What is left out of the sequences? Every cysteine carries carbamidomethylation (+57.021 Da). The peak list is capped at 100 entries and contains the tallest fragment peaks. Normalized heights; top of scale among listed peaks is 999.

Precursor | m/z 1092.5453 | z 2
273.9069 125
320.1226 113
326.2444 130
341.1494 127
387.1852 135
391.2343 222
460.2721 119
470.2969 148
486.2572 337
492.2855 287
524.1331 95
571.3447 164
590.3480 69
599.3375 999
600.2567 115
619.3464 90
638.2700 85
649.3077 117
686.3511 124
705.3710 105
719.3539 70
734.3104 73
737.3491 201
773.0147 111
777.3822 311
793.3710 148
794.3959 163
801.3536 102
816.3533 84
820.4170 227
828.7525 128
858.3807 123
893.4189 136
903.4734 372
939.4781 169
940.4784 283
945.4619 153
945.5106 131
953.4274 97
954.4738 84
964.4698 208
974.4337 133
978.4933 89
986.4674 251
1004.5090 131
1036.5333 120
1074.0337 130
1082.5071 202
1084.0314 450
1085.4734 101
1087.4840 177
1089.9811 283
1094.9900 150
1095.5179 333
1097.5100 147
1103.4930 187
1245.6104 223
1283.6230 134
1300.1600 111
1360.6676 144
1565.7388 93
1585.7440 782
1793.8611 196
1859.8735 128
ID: LVISGEPENPMNPWGATPFK [90%]
Mods: none
Chemical formula: C100H150N24O29S
Share of listed intensity explained: 42%
Backbone bonds with an ion: 9 of 19
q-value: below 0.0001
Precursor neutral mass: 2183.076 Da
Explained peaks:
326.2444: b3
387.1852: internal ISGE
391.2343: y3
470.2969: b5
492.2855: y4
571.3447: a6
599.3375: b6
793.3710: y14++
903.4734: y8
939.4781: b9
986.4674: y18++
1036.5333: b10
1084.0314: parent-NH3++
1245.6104: y11
1360.6676: b13-H2O
1585.7440: y14
1793.8611: b17

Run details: Sample organism: Arabidopsis thaliana. Sample details: extract: IgG bead affinity purification, in-gel tryptic digest. Enzyme: trypsin. The peptides were measured on maXis.